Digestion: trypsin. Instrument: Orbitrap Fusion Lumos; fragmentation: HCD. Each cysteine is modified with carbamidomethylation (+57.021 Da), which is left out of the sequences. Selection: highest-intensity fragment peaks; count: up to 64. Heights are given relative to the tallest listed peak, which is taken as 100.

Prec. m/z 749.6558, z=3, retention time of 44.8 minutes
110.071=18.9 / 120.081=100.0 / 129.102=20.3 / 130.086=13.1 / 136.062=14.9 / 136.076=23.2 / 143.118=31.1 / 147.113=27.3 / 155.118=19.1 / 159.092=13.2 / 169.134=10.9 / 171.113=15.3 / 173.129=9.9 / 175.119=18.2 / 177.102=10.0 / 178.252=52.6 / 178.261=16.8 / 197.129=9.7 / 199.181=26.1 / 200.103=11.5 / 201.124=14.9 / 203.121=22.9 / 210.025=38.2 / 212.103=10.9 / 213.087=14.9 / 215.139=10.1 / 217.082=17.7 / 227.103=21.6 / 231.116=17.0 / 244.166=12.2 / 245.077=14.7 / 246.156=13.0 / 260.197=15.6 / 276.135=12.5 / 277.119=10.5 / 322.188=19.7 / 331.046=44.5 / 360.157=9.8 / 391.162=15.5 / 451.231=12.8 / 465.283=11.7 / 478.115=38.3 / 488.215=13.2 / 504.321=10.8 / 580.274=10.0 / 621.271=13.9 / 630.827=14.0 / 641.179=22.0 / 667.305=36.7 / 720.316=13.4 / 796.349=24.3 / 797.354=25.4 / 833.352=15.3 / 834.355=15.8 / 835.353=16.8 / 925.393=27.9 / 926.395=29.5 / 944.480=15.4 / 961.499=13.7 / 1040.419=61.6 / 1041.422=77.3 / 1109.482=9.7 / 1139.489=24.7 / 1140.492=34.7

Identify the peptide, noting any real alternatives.
1) VMFENPDFQVDEESEEFR [99%]

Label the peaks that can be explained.
| m/z | ion |
|---|---|
| 120.081 | immonium F |
| 175.119 | y1 |
| 203.121 | a2 |
| 231.116 | b2 |
| 322.188 | y2 |
| 360.157 | internal-PDF |
| 391.162 | internal-FEN |
| 451.231 | y3 |
| 488.215 | internal-FENP |
| 580.274 | y4 |
| 621.271 | b5 |
| 667.305 | y5 |
| 796.349 | y6 |
| 833.352 | b7 |
| 834.355 | b7 iso1 |
| 835.353 | b7 iso2 |
| 925.393 | y7 |
| 926.395 | y15-H2O 2+ |
| 1040.419 | y8 |
| 1041.422 | y8 iso1 |
| 1139.489 | y9 |
| 1140.492 | y9 iso1 |

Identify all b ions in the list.
b2, b5 and b7.

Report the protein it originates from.
Nucleolar protein 10 (NOL10, Q9BSC4), residues 487 to 504.

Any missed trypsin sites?
None.